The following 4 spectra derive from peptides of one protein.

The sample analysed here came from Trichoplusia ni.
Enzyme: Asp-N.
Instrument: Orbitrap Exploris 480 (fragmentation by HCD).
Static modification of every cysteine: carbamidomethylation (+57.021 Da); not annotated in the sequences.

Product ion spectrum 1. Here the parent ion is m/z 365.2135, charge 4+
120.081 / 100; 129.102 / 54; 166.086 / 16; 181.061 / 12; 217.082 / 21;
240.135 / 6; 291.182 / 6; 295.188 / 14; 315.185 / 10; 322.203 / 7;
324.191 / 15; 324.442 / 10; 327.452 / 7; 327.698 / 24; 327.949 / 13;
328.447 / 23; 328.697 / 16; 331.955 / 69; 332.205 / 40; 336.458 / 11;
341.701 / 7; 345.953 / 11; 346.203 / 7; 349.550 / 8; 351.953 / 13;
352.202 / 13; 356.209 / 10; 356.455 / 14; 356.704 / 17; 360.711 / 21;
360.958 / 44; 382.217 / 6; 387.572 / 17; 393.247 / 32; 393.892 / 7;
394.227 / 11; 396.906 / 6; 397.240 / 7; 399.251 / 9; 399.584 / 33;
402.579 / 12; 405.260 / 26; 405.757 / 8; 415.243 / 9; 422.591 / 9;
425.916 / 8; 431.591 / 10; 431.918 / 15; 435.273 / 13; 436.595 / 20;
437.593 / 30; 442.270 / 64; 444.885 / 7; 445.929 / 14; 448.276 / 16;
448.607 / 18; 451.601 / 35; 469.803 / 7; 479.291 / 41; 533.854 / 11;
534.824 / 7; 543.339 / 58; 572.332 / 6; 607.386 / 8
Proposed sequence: DEKKKRTHRIF, 99%
Peaks accounted for:
120.081  imm. F
166.086  y1
217.082  a2
315.185  b5++
336.458  y10++++
360.711  precursor-H2O++++
360.958  precursor-NH3++++
393.892  b9+++
394.227  b9+++ M+1
405.260  y9+++
415.243  y6++
431.591  b10+++
435.273  y3
448.276  y10+++
448.607  y10+++ M+1
479.291  y7++
534.824  y8-NH3++
543.339  y8++
572.332  y4
607.386  y9++

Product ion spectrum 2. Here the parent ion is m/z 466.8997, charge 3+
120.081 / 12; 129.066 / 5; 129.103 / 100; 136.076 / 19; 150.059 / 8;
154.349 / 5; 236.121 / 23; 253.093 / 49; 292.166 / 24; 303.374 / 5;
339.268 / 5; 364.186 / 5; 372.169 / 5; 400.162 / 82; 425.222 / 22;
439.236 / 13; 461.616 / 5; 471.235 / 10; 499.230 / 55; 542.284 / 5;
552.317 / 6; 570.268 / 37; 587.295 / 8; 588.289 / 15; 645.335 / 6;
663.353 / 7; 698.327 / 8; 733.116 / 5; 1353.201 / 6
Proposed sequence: DHFVAQLYKFM, 99%
Peaks accounted for:
120.081  imm. F
136.076  imm. Y
150.059  y1
253.093  b2
292.166  int(YK)
372.169  a3
400.162  b3
425.222  y3
439.236  int(YKF)
471.235  a4
499.230  b4
552.317  int(LYKF)
570.268  b5
588.289  y4
698.327  b6

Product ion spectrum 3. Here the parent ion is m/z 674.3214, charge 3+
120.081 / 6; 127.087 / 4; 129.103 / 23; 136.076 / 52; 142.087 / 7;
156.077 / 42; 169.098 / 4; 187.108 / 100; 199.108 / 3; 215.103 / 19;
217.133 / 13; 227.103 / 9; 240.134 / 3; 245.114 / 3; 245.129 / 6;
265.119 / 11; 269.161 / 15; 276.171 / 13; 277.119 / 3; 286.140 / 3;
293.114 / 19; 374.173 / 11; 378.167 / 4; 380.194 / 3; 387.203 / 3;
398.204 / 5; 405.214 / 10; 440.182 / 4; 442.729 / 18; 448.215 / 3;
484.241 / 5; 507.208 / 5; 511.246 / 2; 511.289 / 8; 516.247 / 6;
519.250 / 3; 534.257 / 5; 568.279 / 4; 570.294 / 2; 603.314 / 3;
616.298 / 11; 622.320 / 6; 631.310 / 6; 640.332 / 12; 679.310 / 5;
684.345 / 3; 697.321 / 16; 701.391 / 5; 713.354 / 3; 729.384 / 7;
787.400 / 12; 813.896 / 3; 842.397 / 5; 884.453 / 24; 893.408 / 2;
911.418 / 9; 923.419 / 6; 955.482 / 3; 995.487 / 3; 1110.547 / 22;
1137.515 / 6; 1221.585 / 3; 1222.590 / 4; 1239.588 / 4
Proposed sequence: DVYEFKEPEPFELELH, 99%
Peaks accounted for:
120.081  imm. F
136.076  imm. Y
156.077  y1
187.108  a2
199.108  int(EP-CO)
215.103  b2
217.133  int(PF-CO)
227.103  int(EP)
245.129  int(PF)
265.119  int(YE-CO)
269.161  y2
276.171  int(FK)
277.119  int(EF)
293.114  int(YE)
374.173  int(EPF)
378.167  b3
380.194  y3-H2O
387.203  int(EFK-H2O)
398.204  y3
405.214  int(EFK)
440.182  int(YEF)
442.729  y7++
484.241  int(KEPE)
507.208  b4
511.289  y4
519.250  int(FELE)
534.257  int(EFKE)
568.279  int(YEFK)
616.298  int(PFELE)
622.320  y5-H2O
640.332  y5
684.345  y11++
713.354  int(PEPFEL)
729.384  int(PFELEL)
787.400  y6
813.896  y13-NH3++
884.453  y7
893.408  b7-H2O
911.418  b7
995.487  y8-H2O
1110.547  y9
1137.515  b9
1221.585  y10-H2O
1222.590  y10-H2O M+1
1239.588  y10

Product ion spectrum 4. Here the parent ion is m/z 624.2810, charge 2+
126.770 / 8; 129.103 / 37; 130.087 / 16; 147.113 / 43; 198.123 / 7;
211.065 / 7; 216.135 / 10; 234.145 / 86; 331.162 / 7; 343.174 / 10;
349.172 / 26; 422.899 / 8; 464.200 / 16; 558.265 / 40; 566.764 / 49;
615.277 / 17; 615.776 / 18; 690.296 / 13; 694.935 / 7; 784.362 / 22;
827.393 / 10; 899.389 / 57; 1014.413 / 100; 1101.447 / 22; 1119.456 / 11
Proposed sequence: DARQSPEDDSK, 99%
Peaks accounted for:
129.103  y1-H2O
130.087  y1-NH3
147.113  y1
216.135  y2-H2O
234.145  y2
331.162  y3-H2O
343.174  b3
349.172  y3
464.200  y4
558.265  b5
566.764  y10++
615.277  precursor-H2O++
615.776  precursor-H2O++ M+1
690.296  y6
784.362  b7
899.389  b8
1014.413  b9
1101.447  b10

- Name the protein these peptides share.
  AT-rich interactive domain-containing protein 4A isoform X2 (LOC113504862, A0A7E5WQX1).